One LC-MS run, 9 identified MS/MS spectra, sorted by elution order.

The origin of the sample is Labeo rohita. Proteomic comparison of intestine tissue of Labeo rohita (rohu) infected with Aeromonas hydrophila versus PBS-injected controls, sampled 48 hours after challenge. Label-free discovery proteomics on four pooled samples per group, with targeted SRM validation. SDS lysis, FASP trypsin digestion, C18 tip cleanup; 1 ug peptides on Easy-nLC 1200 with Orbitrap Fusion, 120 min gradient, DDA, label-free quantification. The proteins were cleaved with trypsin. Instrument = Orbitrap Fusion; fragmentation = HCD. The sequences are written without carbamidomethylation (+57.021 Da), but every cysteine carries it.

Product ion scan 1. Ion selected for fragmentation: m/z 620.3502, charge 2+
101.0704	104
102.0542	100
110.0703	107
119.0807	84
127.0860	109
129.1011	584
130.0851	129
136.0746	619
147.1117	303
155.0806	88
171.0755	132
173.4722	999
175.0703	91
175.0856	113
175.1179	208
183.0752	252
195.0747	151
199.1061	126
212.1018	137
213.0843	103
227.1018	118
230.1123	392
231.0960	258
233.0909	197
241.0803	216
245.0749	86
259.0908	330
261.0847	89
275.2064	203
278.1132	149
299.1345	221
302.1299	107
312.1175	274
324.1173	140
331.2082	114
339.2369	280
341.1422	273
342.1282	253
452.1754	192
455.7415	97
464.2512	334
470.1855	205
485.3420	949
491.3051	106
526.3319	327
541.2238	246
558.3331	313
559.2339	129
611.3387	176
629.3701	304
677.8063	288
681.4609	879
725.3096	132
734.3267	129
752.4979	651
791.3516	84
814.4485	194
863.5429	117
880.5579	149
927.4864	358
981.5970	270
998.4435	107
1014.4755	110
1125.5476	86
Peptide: EETQAPVPLKK, 0.99
Monoisotopic mass: 1238.6871 Da; Intensity explained: 43%; Bonds covered: 7 of 10; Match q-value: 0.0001; Protein: Plasminogen activator inhibitor 1 RNA-binding-like isoform X1 (ROHU_003693, A0A498NU78); Residues the ladder does not order: P6-V7, P8-L9
Ion assignments:
485.34 y4
681.46 y6
752.50 y7
129.10 y1-H2O
259.09 b2
147.11 y1
339.24 internal PLK
981.60 y9
231.10 a2
342.13 b3-H2O
541.22 b5-H2O
241.08 b2-H2O
470.19 b4-H2O
275.21 y2
611.34 precursor-H2O++
880.56 y8
559.23 b5
130.09 y1-NH3
491.31 y9++
101.07 imm Q
102.05 a1

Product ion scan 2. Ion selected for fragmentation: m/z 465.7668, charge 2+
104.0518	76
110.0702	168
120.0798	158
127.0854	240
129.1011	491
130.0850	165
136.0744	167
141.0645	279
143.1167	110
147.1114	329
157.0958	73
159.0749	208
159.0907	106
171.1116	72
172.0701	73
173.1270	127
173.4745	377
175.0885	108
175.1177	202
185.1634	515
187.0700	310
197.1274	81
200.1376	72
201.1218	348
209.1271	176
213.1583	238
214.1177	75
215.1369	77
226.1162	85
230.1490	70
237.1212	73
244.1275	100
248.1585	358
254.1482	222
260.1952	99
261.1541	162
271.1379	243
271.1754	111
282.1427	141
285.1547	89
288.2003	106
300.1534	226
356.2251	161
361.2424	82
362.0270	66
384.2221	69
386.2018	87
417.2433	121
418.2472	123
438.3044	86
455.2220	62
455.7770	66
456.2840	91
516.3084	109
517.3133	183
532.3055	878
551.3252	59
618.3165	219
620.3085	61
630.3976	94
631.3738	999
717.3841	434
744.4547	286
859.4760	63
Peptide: ADIVGNITK, 0.99
Monoisotopic mass: 929.5182 Da; Intensity explained: 43%; Bonds covered: 7 of 8; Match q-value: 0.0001; Residues the ladder does not order: G5-N6
Ion assignments:
631.37 y6
532.31 y5
129.10 y1-H2O
248.16 y2
147.11 y1
187.07 b2
744.45 y7
271.14 internal VGN
300.15 b3
159.07 a2
130.09 y1-NH3
282.14 b3-H2O
285.15 internal GNI
386.20 internal GNIT
361.24 y3
230.15 y2-H2O
384.22 internal IVGN
859.48 y8

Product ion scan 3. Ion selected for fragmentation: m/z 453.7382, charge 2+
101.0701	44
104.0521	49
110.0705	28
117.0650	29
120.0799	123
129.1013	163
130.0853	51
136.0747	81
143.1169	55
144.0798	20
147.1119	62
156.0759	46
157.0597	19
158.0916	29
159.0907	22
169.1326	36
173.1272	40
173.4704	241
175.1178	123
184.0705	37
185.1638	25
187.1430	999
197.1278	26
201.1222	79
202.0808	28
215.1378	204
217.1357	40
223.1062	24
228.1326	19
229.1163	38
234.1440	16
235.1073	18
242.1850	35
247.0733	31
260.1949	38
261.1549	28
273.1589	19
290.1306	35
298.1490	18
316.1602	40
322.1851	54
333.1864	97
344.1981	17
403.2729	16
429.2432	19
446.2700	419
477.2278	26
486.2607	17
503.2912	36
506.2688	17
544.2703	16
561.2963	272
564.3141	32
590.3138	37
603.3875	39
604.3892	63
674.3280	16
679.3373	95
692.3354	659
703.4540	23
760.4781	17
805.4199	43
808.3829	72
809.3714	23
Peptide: TLMDIGTR, 0.99
Monoisotopic mass: 905.4641 Da; Intensity explained: 61%; Bonds covered: 6 of 7; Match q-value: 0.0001; Residues the ladder does not order: G6-T7
Ion assignments:
187.14 a2
692.34 y6
446.27 y4
561.30 y5
215.14 b2
175.12 y1
333.19 y3
201.12 internal DI-CO
104.05 imm M
805.42 y7
316.16 y3-NH3
229.12 internal DI
247.07 internal MD
158.09 y1-NH3
197.13 b2-H2O
429.24 y4-NH3
544.27 y5-NH3
674.33 y6-H2O

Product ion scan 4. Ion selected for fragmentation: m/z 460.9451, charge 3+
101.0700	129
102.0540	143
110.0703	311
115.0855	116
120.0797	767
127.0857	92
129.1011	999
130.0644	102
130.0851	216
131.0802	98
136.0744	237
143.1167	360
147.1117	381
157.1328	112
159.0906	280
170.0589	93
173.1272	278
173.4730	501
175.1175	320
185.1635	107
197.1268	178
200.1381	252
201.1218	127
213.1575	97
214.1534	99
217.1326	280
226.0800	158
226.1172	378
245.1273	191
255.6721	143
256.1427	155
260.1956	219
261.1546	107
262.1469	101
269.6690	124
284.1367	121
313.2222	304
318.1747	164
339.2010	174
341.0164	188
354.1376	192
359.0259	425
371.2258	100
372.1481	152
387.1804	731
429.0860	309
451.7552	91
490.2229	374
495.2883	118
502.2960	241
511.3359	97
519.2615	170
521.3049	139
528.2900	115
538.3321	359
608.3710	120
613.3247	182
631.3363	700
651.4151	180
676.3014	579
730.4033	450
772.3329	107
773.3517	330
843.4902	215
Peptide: AKIPQLVENQLK, 0.99
Monoisotopic mass: 1379.8136 Da; Intensity explained: 39%; Bonds covered: 8 of 11; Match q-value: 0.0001; Protein: Amine oxidase (ROHU_015415, A0A498NNS7); Residues the ladder does not order: A1-K2, P4-Q5, N9-Q10
Ion assignments:
129.10 y1-H2O
631.34 y5
730.40 y6
147.11 y1
538.33 b5
313.22 b3
200.14 b2
502.30 y4
260.20 y2
130.09 y1-NH3
843.49 y7
354.14 internal ENQ-H2O
613.32 y5-H2O
651.42 b6
197.13 b4-NH3++
339.20 internal IPQ
372.15 internal ENQ
102.05 imm E
521.30 b5-NH3
101.07 imm Q
269.67 b5++
261.15 b5-NH3++
371.23 y3-NH3

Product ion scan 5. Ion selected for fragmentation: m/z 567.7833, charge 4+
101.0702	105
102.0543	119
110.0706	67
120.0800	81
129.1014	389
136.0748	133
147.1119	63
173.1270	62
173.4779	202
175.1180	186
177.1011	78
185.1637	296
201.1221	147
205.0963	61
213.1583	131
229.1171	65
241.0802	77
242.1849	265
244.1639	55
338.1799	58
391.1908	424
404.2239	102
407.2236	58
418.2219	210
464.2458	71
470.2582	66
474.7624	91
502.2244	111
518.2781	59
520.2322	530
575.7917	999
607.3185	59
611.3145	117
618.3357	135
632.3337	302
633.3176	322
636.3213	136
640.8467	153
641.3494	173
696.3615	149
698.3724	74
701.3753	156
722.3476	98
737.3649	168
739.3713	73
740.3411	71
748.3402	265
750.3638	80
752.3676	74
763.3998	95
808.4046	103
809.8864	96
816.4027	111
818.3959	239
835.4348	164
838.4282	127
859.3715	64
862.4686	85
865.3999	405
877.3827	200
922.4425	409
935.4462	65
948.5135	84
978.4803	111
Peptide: IRELEGHISDLQEDLESER, 0.99
Monoisotopic mass: 2267.1030 Da; Intensity explained: 52%; Bonds covered: 13 of 18; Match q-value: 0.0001; Protein: Myosin-11-like isoform X1 (ROHU_015601, A0A498NNZ3); Residues the ladder does not order: I1-E3, L4-G6, S17-E18
Ion assignments:
575.79 b10++
520.23 y4
391.19 y3
633.32 y5
632.33 b11++
748.34 y6
818.40 b14++
418.22 b7++
877.38 y7
175.12 y1
835.43 b7
696.36 b12++
201.12 internal IS
102.05 imm E
502.22 y4-H2O
101.07 imm Q
809.89 b14-NH3++
474.76 b8++
948.51 b8
752.37 b13-NH3++
698.37 b6
110.07 imm H
935.45 y16++
229.12 internal DL
859.37 y7-H2O
173.13 internal IS-CO
518.28 b9++
338.18 internal HIS

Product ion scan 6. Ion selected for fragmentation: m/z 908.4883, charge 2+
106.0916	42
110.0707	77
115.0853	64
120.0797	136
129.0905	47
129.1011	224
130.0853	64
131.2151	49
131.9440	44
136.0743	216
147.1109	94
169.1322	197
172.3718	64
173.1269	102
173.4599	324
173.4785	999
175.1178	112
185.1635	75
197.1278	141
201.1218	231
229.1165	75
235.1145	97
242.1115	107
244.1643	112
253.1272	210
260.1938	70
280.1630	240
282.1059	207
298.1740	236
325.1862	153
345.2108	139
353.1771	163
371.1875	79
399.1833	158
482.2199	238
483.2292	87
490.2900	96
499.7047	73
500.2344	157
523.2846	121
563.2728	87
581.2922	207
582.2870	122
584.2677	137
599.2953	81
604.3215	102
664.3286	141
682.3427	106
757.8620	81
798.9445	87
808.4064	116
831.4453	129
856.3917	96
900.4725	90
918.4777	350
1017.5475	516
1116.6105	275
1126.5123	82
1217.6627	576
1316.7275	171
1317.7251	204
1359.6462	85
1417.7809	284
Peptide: DSPVTVTVVSNLNTLEK, 0.98
Monoisotopic mass: 1814.9626 Da; Intensity explained: 49%; Bonds covered: 10 of 16; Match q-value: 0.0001; Residues the ladder does not order: D1-V4, N11-L12, T14-E16
Ion assignments:
1217.66 y11
1017.55 y9
918.48 y8
1417.78 y13
1116.61 y10
280.16 internal PVT-H2O
482.22 b5-H2O
298.17 internal PVT
129.10 y1-H2O
581.29 b6-H2O
282.11 b3-H2O
1317.73 y12 isotope
1316.73 y12
399.18 b4
500.23 b5
831.45 y7
682.34 b7-H2O
604.32 y5
490.29 y4
147.11 y1
900.47 y8-H2O
798.94 y15-NH3++
599.30 b6
371.19 a4
130.09 y1-NH3

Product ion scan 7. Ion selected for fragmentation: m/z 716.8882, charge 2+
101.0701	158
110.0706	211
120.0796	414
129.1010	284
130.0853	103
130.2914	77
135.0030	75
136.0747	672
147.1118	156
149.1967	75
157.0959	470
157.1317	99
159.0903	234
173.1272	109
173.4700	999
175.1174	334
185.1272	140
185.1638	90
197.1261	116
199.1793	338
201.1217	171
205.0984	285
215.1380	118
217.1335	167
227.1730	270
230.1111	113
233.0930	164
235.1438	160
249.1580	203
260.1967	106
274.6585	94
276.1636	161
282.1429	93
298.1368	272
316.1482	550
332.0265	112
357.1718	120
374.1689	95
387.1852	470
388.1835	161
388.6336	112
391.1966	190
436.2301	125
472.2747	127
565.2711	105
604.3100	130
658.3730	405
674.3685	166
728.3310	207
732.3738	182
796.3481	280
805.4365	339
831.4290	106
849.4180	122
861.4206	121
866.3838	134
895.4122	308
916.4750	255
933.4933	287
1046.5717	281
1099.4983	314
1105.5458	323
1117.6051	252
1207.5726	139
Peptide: DSIAIQFPEITAK, 0.99
Monoisotopic mass: 1431.7609 Da; Intensity explained: 32%; Bonds covered: 6 of 12; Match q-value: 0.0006; Residues the ladder does not order: D1-I3, P8-A12
Ion assignments:
316.15 b3
387.19 b4
120.08 imm F
658.37 y6
805.44 y7
933.49 y8
129.10 y1-H2O
1046.57 y9
298.14 b3-H2O
916.48 y8-NH3
1117.61 y10
201.12 y2-NH3
101.07 imm Q
147.11 y1
130.09 y1-NH3
374.17 internal FPE

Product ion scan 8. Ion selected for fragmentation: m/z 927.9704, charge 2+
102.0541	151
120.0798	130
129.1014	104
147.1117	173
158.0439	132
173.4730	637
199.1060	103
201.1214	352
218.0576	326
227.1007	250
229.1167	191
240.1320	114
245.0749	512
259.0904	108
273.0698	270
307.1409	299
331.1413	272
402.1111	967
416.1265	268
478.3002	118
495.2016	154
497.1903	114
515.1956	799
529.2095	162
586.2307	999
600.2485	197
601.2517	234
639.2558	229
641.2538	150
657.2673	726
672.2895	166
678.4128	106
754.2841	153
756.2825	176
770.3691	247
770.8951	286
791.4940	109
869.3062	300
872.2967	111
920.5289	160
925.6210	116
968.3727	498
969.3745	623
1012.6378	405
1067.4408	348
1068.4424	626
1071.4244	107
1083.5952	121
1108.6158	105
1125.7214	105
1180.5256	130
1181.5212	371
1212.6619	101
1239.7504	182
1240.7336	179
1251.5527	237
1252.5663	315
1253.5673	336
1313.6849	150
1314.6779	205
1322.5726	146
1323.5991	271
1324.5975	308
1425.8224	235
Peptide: DLSPETEYEISLFALK, 0.90
Monoisotopic mass: 1853.9299 Da; Intensity explained: 12%; Bonds covered: 8 of 15; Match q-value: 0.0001; Protein: Collagen alpha-1(XII) chain (ROHU_008913, A0A498M2L1); Residues the ladder does not order: D1-L2, S3-E5, T6-E7, S11-L12, F13-L15
Ion assignments:
201.12 a2
1314.68 y11 isotope
229.12 b2
147.11 y1
920.53 y8
102.05 imm E
1313.68 y11
120.08 imm F
1083.60 y9
478.30 y4
791.49 y7
678.41 y6
129.10 y1-H2O

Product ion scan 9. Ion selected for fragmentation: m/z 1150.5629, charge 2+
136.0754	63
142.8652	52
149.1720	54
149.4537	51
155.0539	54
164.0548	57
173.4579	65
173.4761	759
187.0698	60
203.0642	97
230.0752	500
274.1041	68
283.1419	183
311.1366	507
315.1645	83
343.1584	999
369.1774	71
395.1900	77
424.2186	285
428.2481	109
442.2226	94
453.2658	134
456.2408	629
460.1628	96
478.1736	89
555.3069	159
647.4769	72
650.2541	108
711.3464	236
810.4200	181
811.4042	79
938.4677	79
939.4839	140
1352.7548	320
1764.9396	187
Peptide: DNLIVPILEEEVQSATAGESDA, 0.90
Monoisotopic mass: 2299.1067 Da; Intensity explained: 50%; Bonds covered: 6 of 21; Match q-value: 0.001; Residues the ladder does not order: D1-N2, P6-A15, T16-A17, G18-A22
Ion assignments:
343.16 b3
456.24 b4
230.08 b2
711.35 internal PILEEE
555.31 b5
453.27 internal PILE
428.25 a4
650.25 y7
203.06 internal SD
460.16 y5-H2O
478.17 y5
315.16 a3
274.10 y3-H2O
187.07 y2-H2O